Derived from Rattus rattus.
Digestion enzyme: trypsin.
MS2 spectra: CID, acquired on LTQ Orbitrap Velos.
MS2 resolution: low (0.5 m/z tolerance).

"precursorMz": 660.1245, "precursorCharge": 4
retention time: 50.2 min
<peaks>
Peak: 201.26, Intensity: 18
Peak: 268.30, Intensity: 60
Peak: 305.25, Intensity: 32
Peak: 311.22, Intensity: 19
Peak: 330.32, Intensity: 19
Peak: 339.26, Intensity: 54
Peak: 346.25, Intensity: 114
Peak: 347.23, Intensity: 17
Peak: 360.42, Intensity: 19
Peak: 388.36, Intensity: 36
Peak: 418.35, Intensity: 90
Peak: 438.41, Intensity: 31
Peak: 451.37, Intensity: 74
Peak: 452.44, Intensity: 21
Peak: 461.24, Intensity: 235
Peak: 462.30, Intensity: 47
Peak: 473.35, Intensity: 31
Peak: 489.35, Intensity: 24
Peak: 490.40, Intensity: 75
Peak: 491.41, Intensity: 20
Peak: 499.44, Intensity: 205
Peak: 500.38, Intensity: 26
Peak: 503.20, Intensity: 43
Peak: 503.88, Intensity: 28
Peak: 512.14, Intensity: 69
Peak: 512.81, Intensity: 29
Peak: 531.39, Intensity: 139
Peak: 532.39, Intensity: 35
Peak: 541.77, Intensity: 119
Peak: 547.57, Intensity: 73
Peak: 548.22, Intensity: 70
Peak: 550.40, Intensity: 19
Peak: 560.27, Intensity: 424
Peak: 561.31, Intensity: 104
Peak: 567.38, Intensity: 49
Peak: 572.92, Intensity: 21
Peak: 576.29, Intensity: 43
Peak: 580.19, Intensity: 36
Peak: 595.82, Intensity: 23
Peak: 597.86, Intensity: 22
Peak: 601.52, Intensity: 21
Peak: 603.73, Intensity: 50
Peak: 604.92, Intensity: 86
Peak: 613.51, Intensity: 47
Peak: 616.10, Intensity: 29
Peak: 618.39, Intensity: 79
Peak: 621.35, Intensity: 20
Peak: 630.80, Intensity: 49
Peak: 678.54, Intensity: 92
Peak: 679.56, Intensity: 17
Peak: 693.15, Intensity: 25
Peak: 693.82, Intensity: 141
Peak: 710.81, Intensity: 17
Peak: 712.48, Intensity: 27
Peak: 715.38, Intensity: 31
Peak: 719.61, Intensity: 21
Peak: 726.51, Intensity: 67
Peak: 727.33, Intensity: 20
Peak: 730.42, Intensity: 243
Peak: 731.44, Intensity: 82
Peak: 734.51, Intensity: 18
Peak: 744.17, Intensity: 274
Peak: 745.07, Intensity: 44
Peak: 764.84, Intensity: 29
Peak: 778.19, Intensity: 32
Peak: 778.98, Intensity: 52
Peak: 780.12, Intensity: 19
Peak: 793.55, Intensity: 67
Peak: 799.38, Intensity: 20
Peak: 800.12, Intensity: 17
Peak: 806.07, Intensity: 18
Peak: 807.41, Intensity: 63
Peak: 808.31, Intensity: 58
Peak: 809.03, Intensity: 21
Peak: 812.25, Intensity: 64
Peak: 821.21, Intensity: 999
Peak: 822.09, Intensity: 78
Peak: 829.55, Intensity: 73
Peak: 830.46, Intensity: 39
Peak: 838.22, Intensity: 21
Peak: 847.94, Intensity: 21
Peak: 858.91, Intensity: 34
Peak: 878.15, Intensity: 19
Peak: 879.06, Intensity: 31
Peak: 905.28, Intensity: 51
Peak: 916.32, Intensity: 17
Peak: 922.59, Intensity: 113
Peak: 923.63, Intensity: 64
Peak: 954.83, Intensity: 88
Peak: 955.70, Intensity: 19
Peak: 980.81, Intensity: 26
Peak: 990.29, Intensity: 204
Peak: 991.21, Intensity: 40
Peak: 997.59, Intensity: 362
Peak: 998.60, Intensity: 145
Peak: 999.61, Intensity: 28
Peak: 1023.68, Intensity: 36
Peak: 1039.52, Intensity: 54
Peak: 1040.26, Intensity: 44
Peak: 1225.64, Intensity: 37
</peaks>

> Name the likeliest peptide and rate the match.
(itraq8)-LLFDETQGK(itraq8)PAVAVVDNGR
Chance of being right: 99%

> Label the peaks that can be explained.
* 346.25 = y3
* 418.35 = b1
* 461.24 = y4
* 462.30 = y4 isotope
* 499.44 = y10²⁺
* 531.39 = b2
* 532.39 = b2 isotope
* 560.27 = y5
* 561.31 = y5 isotope
* 604.92 = b8²⁺
* 678.54 = b3
* 679.56 = b3 isotope
* 730.42 = y7
* 731.44 = y7 isotope
* 744.17 = y12²⁺
* 793.55 = b4
* 821.21 = b9²⁺
* 829.55 = y8
* 830.46 = y8 isotope
* 922.59 = b5
* 923.63 = b5 isotope
* 954.83 = b12²⁺
* 990.29 = b13²⁺
* 997.59 = y10
* 998.60 = y10 isotope
* 1023.68 = b6